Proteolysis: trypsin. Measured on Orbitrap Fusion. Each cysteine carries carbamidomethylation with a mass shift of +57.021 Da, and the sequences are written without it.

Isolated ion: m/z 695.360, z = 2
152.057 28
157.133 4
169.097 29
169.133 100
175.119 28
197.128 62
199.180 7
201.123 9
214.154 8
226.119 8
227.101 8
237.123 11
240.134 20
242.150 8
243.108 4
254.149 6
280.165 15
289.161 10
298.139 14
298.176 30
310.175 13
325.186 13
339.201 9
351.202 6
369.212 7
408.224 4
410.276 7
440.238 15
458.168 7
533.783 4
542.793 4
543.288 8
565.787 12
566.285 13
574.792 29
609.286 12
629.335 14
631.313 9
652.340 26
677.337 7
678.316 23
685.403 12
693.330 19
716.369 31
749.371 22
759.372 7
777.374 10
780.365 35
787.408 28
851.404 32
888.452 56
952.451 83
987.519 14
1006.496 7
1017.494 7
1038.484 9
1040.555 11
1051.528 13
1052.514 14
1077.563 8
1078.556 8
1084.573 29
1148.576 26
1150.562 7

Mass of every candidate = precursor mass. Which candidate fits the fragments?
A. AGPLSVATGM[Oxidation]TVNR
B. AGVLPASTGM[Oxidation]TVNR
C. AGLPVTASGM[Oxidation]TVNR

AGLPVTASGM[Oxidation]TVNR, choice C.

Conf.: confident, 99%
Identified fragments: y1 175.119, a3 214.154, b3 242.150, int PVT-H2O 280.165, y2 289.161, int PVT 298.176, b4 339.201, int PVTA 369.212, y11-CH4SO++ 542.793, y11-H2O++ 565.787, y11-H2O++ iso1 566.285, y11++ 574.792, y6-CH4SO 629.335, y6 693.330, y7-CH4SO 716.369, y7 780.365, y8-CH4SO 787.408, y8 851.404, y9-CH4SO 888.452, y9 952.451, y10-CH4SO 987.519, y10 1051.528, y11-CH4SO 1084.573, y11 1148.576